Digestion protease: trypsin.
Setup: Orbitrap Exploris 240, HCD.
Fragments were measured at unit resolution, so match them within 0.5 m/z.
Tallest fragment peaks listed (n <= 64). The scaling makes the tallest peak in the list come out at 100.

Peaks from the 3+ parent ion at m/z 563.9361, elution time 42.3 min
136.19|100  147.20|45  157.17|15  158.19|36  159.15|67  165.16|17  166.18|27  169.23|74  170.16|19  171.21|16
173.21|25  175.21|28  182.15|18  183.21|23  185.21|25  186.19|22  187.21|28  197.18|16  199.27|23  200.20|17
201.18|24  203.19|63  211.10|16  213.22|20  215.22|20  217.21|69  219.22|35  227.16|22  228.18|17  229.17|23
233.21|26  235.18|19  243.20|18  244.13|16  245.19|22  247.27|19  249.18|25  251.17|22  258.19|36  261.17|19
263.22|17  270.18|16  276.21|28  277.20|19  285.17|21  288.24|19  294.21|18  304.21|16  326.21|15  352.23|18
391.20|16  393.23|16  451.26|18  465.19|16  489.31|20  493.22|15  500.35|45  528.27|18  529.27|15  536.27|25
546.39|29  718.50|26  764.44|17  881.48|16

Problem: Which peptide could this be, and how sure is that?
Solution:
* IMEWDNHIDFLEK | 99%

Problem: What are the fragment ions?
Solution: y1 = 147.20; imm(W) = 159.15; a2 = 217.21; b2-18 = 227.16; b2 = 245.19; y2 = 276.21; y7^2 = 451.26; y4 = 536.27; y6 = 764.44

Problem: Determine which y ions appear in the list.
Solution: y1, y2, y4, y6 and y7.

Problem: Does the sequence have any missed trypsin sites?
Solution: None were missed.

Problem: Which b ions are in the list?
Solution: b2.